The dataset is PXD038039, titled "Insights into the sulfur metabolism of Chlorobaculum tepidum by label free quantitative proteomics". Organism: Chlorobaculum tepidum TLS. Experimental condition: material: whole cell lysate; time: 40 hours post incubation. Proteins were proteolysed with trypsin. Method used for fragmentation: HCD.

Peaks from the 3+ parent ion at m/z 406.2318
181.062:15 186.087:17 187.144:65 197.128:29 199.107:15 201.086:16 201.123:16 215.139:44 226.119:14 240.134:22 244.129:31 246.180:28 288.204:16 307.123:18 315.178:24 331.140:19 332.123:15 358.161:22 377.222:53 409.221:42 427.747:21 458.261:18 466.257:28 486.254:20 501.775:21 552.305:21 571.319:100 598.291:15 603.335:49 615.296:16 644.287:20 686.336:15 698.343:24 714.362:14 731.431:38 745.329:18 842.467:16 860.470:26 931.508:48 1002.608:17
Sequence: LTAAEKDELVK
Certainty: 99%
Next best: nothing close
Elemental formula: C53H93N13O19 | Theoretical neutral mass: 1215.6711 Da | Mass error: +2.1 ppm | Share of listed intensity explained: 49% | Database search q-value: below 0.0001 | Source protein: Cytochrome c, putative (CT1704, Q8KBS9) | Measured neutral mass: 1215.674 Da
What each peak is: a2 (187.144), b2-H2O (197.128), internal AE (201.086), b2 (215.139), internal KD (244.129), y2 (246.180), internal DEL (358.161), a5 (458.261), y8++ (466.257), b5 (486.254), y9++ (501.775), y10++ (552.305), y5 (603.335), y6 (731.431), y7-H2O (842.467), y7 (860.470), y8 (931.508)